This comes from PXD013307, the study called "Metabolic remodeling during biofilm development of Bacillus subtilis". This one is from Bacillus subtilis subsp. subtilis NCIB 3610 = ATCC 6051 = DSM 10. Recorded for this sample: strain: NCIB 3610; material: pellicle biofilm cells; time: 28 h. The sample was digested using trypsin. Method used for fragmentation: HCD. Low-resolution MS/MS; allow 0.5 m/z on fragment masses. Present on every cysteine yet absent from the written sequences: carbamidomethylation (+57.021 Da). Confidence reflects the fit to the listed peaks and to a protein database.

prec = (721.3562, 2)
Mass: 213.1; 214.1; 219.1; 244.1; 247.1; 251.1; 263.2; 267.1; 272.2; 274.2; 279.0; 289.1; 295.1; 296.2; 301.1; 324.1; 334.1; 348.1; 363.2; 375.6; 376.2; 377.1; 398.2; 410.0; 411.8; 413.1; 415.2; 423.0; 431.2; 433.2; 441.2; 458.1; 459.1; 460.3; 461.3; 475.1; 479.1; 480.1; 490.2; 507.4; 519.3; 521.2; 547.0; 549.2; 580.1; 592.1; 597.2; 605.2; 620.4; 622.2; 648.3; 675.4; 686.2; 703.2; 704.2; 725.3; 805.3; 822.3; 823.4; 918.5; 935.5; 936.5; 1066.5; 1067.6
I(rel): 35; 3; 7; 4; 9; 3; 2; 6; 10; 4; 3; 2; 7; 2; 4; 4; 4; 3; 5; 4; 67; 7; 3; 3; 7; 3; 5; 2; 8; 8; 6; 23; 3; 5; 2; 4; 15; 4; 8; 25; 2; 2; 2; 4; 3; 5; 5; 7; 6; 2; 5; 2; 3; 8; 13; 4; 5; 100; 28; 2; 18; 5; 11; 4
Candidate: PDYMIPQHWVR
Posterior probability: 0.99
Mods: none; Calculated mass: 1440.6972 Da; Error: +0.4 ppm; Backbone bonds with an ion: 8 of 10; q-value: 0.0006; Source protein: Plipastatin synthase subunit E (ppsE, O31827); Location: 933-943; Protein's organism: Bacillus subtilis; Measured neutral mass: 1440.698 Da; Termini: one end was not made by the enzyme
Annotated peaks: b2 (213.1) | y2 (274.2) | a3 (348.1) | b3 (376.2) | b3 isotope (377.1) | y3 (460.3) | a4 (479.1) | b4 (507.4) | y4 (597.2) | b5 (620.4) | y5 (725.3) | y6 (822.3) | y6 isotope (823.4) | y7-NH3 (918.5) | y7 (935.5) | y7 isotope (936.5) | y8 (1066.5) | y8 isotope (1067.6)